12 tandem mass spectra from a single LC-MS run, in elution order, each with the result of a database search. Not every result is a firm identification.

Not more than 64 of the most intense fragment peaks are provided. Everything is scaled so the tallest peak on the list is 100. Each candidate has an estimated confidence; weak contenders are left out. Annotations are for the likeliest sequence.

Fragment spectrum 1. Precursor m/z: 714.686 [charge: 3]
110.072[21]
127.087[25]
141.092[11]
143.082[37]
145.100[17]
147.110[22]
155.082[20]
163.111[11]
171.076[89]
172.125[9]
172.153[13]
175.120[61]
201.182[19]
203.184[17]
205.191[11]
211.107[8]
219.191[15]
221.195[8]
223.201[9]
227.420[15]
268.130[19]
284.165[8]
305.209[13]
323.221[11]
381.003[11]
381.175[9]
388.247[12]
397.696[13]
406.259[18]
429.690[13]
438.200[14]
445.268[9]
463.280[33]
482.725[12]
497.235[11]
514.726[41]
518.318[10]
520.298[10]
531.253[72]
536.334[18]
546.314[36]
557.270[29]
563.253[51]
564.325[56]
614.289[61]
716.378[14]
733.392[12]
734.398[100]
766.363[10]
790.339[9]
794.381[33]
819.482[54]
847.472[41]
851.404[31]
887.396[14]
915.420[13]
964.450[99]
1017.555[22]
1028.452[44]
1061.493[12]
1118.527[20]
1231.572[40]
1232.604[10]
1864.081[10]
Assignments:
127.087,int(GP-CO)
143.082,int(P[+15.9949]G-CO)
155.082,int(GP)
171.076,int(P[+15.9949]G)
175.120,y1
211.107,int(PP[+15.9949])
268.130,int(P[+15.9949]GP)
381.175,int(P[+15.9949]GPP[+15.9949])
397.696,y8-CH4SO++
406.259,b1
429.690,y8++
438.200,int(P[+15.9949]GPP[+15.9949]G)
445.268,b2-H2O
463.280,b2
482.725,y10-CH4SO++
514.726,y10++
531.253,y11-CH4SO++
536.334,a3
546.314,b3-H2O
557.270,y5
563.253,y11++
564.325,b3
614.289,y6
716.378,b5-H2O
734.398,b5
794.381,y8-CH4SO
819.482,a6
847.472,b6
851.404,y9-CH4SO
964.450,y10-CH4SO
1017.555,b8
1028.452,y10
1061.493,y11-CH4SO
1118.527,y12-CH4SO
1231.572,y13-CH4SO
Call: [+304.2054]-TGTP[+15.9949]GLP[+15.9949]GPP[+15.9949]GPM[+15.9949]GPP[+15.9949]GDR (prob. 45%) / [+304.2054]-TGTP[+15.9949]GLP[+15.9949]GPP[+15.9949]GP[+15.9949]MGPP[+15.9949]GDR (prob. 20%)
Same sequence; the site is what is uncertain.

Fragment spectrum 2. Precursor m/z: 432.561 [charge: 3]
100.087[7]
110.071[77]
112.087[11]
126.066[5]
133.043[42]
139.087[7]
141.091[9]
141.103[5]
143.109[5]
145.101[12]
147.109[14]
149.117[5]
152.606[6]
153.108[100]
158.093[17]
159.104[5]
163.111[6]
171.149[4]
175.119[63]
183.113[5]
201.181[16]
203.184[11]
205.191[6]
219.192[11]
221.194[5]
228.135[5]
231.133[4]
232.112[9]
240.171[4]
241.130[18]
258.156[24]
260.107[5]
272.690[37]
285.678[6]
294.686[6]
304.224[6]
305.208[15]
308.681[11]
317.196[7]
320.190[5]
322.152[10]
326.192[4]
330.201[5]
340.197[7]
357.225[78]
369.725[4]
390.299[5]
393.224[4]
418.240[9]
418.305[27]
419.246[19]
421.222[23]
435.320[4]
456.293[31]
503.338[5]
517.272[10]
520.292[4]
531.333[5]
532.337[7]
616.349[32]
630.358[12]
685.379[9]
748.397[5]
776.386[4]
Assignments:
112.087,immonium R-NH3
133.043,immonium C(cam)
158.093,y1-NH3
175.119,y1
258.156,y2-CH4SO
322.152,y2
357.225,y3-CH4SO
390.299,a1
418.305,b1
421.222,y3
456.293,y4-CH4SO
520.292,y4
616.349,b3
748.397,a4
776.386,b4
Call: [+304.2054]-LT[-18.0106]DC[+57.0215]VVM[+15.9949]R (prob. 60%) / [+304.2054]-LTD[-18.0106]C[+57.0215]VVM[+15.9949]R (prob. 30%)
Same sequence; the site is what is uncertain.

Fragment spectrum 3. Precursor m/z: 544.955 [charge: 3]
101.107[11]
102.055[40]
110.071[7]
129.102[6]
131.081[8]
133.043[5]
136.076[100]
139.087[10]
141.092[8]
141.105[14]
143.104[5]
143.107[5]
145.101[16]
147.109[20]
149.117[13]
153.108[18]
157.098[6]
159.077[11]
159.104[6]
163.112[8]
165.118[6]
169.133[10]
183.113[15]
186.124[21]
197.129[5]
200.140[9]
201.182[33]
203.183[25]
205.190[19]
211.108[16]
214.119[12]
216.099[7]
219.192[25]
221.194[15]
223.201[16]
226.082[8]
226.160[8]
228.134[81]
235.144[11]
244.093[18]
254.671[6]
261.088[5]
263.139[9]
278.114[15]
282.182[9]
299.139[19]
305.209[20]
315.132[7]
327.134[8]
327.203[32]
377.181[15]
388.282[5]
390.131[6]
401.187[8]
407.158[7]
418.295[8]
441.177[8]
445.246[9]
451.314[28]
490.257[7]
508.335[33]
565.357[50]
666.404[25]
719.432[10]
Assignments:
102.055,immonium E
136.076,immonium Y
200.140,a2
211.108,b2-NH3
226.160,y1++
228.134,b2
254.671,y2++
305.209,cleaved tag
327.203,b3
377.181,int(NVY)
441.177,int(YYN)
451.314,y1
490.257,b4
508.335,y2
565.357,y3
666.404,y4
719.432,y5-H2O
Call: INVYYNEATGGK[+304.2054] (prob. 99%)
Bond coverage: 7 of 11

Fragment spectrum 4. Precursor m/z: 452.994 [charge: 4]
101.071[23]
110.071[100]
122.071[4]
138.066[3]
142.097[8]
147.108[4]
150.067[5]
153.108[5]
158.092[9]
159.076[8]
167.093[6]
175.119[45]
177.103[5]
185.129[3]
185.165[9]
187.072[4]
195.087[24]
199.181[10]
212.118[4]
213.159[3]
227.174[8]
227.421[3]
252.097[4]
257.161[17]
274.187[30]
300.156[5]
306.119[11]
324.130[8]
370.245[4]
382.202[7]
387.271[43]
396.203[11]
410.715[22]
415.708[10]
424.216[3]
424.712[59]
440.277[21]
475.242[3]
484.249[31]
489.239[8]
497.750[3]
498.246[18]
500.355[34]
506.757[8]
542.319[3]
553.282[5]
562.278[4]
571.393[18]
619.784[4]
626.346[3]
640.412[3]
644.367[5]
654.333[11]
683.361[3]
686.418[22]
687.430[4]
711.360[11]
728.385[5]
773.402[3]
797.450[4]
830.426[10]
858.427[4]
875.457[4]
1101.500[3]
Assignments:
101.071,immonium Q
110.071,immonium H
158.092,y1-NH3
159.076,int(GE-CO)
175.119,y1
185.129,int(AL)
185.165,int(IV-CO)
187.072,int(GE)
199.181,int(LI-CO)
213.159,int(IV)
227.174,int(LI)
257.161,y2-NH3
274.187,y2
300.156,int(N[+0.9840]AL)
370.245,y3-NH3
387.271,y3
396.203,b4++
415.708,b5-H2O++
424.712,b5++
489.239,b6-H2O++
498.246,b6++
500.355,y4
562.278,b7++
571.393,y5
619.784,b8++
686.418,y6
797.450,y7-NH3
Call: [+304.2054]-HGEYGFQN[+0.9840]ALIVR (prob. 99%)
Bond coverage: 9 of 12

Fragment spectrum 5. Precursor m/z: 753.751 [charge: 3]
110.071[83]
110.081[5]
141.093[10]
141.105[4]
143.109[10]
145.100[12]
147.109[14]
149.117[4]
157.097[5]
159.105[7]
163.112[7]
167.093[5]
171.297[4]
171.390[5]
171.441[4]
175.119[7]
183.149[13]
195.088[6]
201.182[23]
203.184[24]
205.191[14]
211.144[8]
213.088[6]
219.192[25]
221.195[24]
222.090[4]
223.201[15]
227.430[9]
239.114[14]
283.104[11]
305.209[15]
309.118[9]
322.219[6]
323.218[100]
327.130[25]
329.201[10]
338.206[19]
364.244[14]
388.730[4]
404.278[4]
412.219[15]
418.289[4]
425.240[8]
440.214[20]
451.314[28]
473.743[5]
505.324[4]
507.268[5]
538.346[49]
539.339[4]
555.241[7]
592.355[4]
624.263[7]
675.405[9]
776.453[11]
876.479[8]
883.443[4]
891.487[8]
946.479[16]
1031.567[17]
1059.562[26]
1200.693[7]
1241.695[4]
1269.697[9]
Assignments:
110.071,immonium H
305.209,cleaved tag
329.201,y3-H2O++
338.206,y3++
388.730,y4++
425.240,int(PLVD)
451.314,y1
538.346,y2
675.405,y3
776.453,y4
891.487,y5
946.479,b6
1031.567,a7
1059.562,b7
1200.693,y8
1241.695,a9
1269.697,b9
Call: [+304.2054]-ET[-18.0106]NLDSLPLVDTHSK[+304.2054] (prob. 35%) / [+304.2054]-ETNLDS[-18.0106]LPLVDTHSK[+304.2054] (prob. 25%) / [+304.2054]-ETNLD[-18.0106]SLPLVDTHSK[+304.2054] (prob. 20%) / [+304.2054]-E[-18.0106]TNLDSLPLVDTHSK[+304.2054] (prob. 10%)
Same sequence; the site is what is uncertain.

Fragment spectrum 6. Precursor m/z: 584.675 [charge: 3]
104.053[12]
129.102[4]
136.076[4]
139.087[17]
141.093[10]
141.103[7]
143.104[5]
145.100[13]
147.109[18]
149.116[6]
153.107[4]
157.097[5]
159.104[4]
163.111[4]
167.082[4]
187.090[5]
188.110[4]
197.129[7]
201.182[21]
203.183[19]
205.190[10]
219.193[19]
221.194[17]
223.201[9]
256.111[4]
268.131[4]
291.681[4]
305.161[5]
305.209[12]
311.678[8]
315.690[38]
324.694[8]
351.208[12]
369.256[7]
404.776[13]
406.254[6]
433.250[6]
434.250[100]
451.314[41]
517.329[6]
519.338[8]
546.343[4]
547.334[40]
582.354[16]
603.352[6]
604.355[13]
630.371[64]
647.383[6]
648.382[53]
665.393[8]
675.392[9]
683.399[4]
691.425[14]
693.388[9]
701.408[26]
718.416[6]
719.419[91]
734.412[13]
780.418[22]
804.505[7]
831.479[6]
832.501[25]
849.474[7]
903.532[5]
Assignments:
104.053,immonium M
291.681,y2++
305.209,cleaved tag
406.254,a1
434.250,b1
451.314,y1
519.338,a2
547.334,b2
582.354,y2
630.371,b3-H2O
647.383,y3-H2O
648.382,b3
665.393,y3
691.425,a4
701.408,b4-H2O
719.419,b4
734.412,y4-H2O
804.505,a5
832.501,b5
849.474,y5
903.532,b6
Call: [+304.2054]-EITALAPST[-18.0106]MK[+304.2054] (prob. 55%) / [+304.2054]-EITALAPS[-18.0106]TMK[+304.2054] (prob. 30%)
Same sequence; the site is what is uncertain.

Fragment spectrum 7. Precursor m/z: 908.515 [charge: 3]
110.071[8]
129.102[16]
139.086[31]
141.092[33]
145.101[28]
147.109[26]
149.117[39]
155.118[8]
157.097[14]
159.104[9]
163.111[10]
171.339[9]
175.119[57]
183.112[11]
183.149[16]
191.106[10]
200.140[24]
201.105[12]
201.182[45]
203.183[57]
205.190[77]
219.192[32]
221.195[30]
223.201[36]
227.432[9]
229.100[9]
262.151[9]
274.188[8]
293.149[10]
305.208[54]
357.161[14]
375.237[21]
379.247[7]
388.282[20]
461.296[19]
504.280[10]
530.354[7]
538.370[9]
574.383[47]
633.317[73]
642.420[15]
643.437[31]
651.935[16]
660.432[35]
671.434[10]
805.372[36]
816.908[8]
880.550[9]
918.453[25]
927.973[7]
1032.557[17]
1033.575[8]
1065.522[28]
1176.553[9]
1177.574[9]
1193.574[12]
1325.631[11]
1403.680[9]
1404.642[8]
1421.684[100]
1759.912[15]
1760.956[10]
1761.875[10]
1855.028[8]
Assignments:
175.119,y1
200.140,a2
274.188,y2
357.161,int(PMQ)
375.237,y3
379.247,b4++
504.280,y4
633.317,y5
642.420,b3-H2O
643.437,b6-NH3++
651.935,b6++
660.432,b3
805.372,y7
918.453,y8
1032.557,y15++
1065.522,y9
1176.553,y10-NH3
1193.574,y10
1403.680,y12-H2O
1404.642,y12-NH3
1421.684,y12
Call: NLK[+304.2054]PIK[+304.2054]PMQFLGDEETVR (prob. 99%)
Bond coverage: 12 of 17

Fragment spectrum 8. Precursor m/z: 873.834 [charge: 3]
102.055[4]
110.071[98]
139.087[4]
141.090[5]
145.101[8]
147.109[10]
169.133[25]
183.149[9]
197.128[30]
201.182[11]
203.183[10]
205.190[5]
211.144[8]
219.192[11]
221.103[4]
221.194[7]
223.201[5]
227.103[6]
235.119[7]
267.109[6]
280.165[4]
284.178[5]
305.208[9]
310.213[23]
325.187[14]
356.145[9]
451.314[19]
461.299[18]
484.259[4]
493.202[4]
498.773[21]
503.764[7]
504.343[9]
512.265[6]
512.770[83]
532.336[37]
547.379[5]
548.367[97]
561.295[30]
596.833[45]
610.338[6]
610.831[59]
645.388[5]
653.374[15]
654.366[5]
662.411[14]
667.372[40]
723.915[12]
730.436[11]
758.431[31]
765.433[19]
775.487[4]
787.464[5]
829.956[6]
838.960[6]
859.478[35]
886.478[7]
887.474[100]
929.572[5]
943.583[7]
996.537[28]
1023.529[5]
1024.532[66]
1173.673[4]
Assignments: none
Call: unknown

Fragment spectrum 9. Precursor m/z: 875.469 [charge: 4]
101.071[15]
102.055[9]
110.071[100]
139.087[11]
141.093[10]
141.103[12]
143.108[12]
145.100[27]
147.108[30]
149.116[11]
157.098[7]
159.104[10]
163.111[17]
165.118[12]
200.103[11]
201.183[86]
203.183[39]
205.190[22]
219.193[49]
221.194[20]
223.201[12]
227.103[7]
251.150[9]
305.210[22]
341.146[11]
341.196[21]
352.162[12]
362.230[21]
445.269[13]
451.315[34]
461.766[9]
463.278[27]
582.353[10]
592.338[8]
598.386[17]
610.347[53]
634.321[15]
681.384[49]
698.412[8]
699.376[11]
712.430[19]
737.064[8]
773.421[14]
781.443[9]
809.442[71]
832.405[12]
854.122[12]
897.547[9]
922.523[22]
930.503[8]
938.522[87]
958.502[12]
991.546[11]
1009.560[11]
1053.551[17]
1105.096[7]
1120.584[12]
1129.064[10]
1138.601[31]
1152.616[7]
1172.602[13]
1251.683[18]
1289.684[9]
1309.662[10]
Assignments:
101.071,immonium Q
102.055,immonium E
110.071,immonium H
200.103,int(AQ)
227.103,int(PE)
251.150,int(LH)
305.210,cleaved tag
341.146,int(PEN)
352.162,int(HVD)
362.230,b1
445.269,b2-H2O
451.315,y1
463.278,b2
582.353,a3
592.338,b3-H2O
598.386,y2
610.347,b3
681.384,b4
699.376,b13+++
712.430,y3
737.064,b14+++
781.443,a5
809.442,b5
832.405,b12++
854.122,b17+++
922.523,b6
938.522,y5
991.546,b7-H2O
1009.560,b7
1053.551,y6
1105.096,b14++
1120.584,b8-H2O
1138.601,b8
1152.616,y7
1251.683,b9
1289.684,y8
Call: [+304.2054]-GTFAQLSELHC[+57.0215]DK[+304.2054]LHVDPENFK[+304.2054] isolated at M+1 (prob. 99%)
Bond coverage: 18 of 21

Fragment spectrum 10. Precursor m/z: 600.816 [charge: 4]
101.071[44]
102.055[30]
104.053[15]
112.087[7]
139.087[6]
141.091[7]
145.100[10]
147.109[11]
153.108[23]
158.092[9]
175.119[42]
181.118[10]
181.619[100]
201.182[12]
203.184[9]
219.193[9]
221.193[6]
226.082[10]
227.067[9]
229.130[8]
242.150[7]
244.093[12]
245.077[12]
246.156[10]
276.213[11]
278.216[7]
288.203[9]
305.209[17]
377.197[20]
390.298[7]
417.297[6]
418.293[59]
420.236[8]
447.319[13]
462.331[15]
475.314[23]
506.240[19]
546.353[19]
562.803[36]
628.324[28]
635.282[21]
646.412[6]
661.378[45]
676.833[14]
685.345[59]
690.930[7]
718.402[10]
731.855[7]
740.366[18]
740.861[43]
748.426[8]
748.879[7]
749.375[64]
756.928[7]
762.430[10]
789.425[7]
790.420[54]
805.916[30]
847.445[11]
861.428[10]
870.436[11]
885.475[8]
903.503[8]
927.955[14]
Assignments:
101.071,immonium Q
102.055,immonium E
104.053,immonium M
112.087,immonium R-NH3
158.092,y1-NH3
175.119,y1
227.067,int(DE-H2O)
229.130,y2-NH3
242.150,int(IQ)
244.093,int(QD)
245.077,int(DE)
246.156,y2
377.197,y3
390.298,a1
418.293,b1
506.240,y4
546.353,b2
628.324,y7++
635.282,y5
661.378,b3
676.833,y8-NH3++
685.345,y8++
740.366,y9-H2O++
740.861,y9-NH3++
749.375,y9++
762.430,a4
790.420,b4
805.916,y10++
861.428,y11-H2O++
870.436,y11++
903.503,b5
927.955,y12++
Call: [+304.2054]-LQDEIQNM[+57.0215]K[+304.2054]EEMAR (prob. 50%) / [+304.2054]-LQDEIQNMK[+304.2054]E[+57.0215]EMAR (prob. 25%)
Same sequence; the site is what is uncertain.

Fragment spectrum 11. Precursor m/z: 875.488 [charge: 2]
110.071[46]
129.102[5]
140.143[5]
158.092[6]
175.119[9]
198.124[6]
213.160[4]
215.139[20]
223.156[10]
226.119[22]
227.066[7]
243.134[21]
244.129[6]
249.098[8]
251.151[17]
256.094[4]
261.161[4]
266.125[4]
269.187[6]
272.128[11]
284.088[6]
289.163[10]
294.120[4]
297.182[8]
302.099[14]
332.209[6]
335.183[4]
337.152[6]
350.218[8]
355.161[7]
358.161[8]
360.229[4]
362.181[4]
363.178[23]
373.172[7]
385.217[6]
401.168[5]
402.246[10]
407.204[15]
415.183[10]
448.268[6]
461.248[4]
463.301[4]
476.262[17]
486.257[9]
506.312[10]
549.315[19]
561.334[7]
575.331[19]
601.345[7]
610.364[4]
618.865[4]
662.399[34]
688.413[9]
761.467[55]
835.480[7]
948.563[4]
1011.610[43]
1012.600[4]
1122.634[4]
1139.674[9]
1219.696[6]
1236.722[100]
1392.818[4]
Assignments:
110.071,immonium H
158.092,y1-NH3
175.119,y1
198.124,int(PQ-CO)
213.160,int(LV)
215.139,a2
223.156,int(HL-CO)
226.119,int(PQ)
243.134,b2
251.151,int(HL)
261.161,int(LF)
266.125,int(QH)
284.088,int(EDG-H2O)
289.163,y3
302.099,int(EDG)
350.218,int(HLV)
358.161,b3
360.229,int(VLF)
363.178,int(PQH)
385.217,y4-NH3
401.168,int(EDGV)
402.246,y4
415.183,b4
463.301,int(HLVL)
476.262,int(PQHL)
506.312,y9++
549.315,y5
575.331,int(PQHLV)
618.865,y11++
662.399,y6
688.413,int(PQHLVL)
761.467,y7
1011.610,y9
1122.634,y10-NH3
1139.674,y10
1219.696,y11-NH3
1236.722,y11
1392.818,y13
Call: IEDGVPQHLVLFLGGR (prob. 99%)
Bond coverage: 12 of 15

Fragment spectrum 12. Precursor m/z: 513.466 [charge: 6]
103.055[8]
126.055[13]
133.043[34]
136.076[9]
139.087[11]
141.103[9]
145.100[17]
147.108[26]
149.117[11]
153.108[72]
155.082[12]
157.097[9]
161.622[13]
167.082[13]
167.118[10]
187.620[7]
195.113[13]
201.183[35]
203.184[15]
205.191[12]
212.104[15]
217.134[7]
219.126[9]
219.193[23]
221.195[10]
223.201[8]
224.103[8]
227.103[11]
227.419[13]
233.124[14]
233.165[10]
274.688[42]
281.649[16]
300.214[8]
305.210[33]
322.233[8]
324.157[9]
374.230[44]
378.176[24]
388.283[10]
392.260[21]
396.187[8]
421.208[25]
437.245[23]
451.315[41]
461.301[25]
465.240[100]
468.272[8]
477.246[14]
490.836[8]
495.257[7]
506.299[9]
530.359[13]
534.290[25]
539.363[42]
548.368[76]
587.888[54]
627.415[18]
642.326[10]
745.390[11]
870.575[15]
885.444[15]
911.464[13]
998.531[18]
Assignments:
133.043,immonium C(cam)
212.104,int(PGG)
274.688,y2++
305.210,cleaved tag
392.260,y5+++
396.187,int(PGGPS)
421.208,int(PPPE)
437.245,a1
451.315,y1
465.240,b1
490.836,y3++
495.257,int(PGGPSV)
530.359,y2-H2O
534.290,int(PPPEL)
539.363,y4++
548.368,y2
587.888,y5++
885.444,b5
998.531,b6
Call: [+304.2054]-C[+57.0215]PPPELPGGPSVFIFPPK[+304.2054]PK[+304.2054] isolated at M+2 (prob. 90%)
Bond coverage: 8 of 19

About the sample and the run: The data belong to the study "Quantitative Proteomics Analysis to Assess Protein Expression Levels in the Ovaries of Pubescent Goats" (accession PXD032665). Origin (species): Capra hircus. Sample conditions: strain: Anhui white goat; material: ovary; itraq mix: prepubertal and pubertal ovaries. Proteolysis was carried out with trypsin. Mass spectrometer: Q Exactive HF.